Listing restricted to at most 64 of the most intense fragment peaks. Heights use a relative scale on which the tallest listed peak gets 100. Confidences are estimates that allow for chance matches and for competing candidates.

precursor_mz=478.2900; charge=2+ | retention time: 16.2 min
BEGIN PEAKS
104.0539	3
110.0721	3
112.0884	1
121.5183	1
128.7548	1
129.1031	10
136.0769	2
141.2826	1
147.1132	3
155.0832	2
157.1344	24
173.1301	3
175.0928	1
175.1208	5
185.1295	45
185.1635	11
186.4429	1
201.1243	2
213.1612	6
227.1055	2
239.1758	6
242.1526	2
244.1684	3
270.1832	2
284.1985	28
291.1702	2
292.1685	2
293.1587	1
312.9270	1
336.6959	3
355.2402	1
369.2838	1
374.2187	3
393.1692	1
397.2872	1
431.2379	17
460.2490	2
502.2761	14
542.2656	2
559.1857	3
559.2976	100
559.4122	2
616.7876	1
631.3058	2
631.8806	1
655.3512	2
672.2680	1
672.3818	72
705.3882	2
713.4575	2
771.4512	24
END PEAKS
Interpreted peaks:
imm(R-NH3)	112.0884
a2	157.1344
y1	175.1208
b2	185.1295
internal-LV	213.1612
internal-LGA	242.1526
internal-VLG	270.1832
b3	284.1985
y8 2+	336.6959
y4	374.2187
b4	397.2872
y5	431.2379
y6	502.2761
y7-NH3	542.2656
y7	559.2976
y8-NH3	655.3512
y8	672.3818
y9	771.4512
First choice: ALVLGAGGAAR
Assignment confidence: high, 99%
Other possibilities: -
Precursor error: +4.6 ppm
Explained intensity: 80%
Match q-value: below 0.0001
Neutral mass: 954.565 Da
Order taken from the database: A1-L2, G8-A10

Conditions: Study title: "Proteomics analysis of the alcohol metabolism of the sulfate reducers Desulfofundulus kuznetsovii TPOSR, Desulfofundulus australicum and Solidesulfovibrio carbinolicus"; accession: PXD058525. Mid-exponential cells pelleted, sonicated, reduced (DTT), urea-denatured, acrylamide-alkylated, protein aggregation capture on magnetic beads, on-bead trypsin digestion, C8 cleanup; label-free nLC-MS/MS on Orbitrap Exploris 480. Experimental condition: material: cells; genotype: wild type; treatment: electron donor: ethanol; dose: 20 mM; medium: sulfate basal medium with cobalt and vitamin B12; time: mid-exponential phase. The proteins were cleaved with trypsin. The mass spectrometer used was Orbitrap Exploris 480, with HCD as the fragmentation method.